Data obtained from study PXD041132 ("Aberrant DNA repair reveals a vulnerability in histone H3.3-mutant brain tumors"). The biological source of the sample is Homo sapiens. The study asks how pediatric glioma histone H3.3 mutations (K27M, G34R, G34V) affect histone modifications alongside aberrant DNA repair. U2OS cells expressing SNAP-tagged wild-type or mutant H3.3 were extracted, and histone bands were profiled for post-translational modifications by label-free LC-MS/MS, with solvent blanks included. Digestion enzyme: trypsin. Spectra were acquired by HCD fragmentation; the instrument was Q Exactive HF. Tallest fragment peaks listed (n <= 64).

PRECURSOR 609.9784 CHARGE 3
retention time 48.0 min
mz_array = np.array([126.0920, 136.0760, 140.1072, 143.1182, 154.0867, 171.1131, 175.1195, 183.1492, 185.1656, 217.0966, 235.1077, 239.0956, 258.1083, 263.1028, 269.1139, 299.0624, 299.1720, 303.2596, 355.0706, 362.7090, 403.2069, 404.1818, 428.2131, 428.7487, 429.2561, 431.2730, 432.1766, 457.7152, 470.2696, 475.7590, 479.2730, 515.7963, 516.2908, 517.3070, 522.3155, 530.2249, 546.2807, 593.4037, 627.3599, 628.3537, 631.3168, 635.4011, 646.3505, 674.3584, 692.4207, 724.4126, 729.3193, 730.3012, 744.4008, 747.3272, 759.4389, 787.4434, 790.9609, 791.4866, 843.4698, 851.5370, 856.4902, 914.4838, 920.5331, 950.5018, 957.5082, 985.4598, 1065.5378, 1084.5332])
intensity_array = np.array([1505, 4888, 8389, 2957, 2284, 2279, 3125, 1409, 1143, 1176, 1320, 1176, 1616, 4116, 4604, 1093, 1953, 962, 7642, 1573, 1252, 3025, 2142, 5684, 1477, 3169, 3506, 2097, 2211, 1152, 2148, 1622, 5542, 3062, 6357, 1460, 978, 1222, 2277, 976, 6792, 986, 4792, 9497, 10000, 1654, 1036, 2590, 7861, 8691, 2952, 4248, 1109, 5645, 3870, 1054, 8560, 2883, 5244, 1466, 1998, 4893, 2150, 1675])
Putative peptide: REEDAEK[Propionyl]AVIDLNNR 90%
PTMs: propionylation on K7 | Chemical formula: C75H126N24O29 | Theoretical neutral mass: 1826.9123 Da | Explained intensity: 20% | Backbone bonds with an ion: 9 of 14 | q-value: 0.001 | Protein match: Splicing factor U2AF 35 kDa subunit (U2AF1, Q01081) | Residues: 119-133 | Neutral mass: 1826.913 Da
What each peak is: 175.1195: y1; 403.2069: y3; 457.7152: b7^2; 516.2908: y4; 530.2249: b4; 631.3168: y5; 730.3012: b6; 744.4008: y6; 843.4698: y7; 985.4598: b8; 1084.5332: b9